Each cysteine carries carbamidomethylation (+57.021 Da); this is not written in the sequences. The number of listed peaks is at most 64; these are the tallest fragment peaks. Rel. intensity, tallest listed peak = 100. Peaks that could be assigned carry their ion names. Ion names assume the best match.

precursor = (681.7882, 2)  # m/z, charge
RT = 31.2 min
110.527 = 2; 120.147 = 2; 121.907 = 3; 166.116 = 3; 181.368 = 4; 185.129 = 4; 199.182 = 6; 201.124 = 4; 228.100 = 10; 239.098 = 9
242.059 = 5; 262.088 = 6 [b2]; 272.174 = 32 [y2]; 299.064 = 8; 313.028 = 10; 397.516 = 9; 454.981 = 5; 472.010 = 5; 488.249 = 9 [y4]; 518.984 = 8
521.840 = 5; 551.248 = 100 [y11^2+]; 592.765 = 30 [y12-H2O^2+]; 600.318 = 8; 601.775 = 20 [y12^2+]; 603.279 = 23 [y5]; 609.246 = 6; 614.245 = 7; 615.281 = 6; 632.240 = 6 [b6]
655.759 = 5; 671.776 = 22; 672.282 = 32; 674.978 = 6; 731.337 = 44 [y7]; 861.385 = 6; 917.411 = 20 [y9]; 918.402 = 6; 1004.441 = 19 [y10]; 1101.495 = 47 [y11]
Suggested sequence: CTPSGEGADSEPR
How sure: 99%
Formula: C52H83N17O24S
Monoisotopic mass: 1361.5518 Da
Error: +7.4 ppm
Cleavages seen: 8 of 12
Observed mass: 1361.562 Da
Residues the ladder does not order: G5-E6, G7-A8, S10-E11, P12-R13

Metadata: The sample was taken from Homo sapiens. The technique used to fragment the peptides was HCD.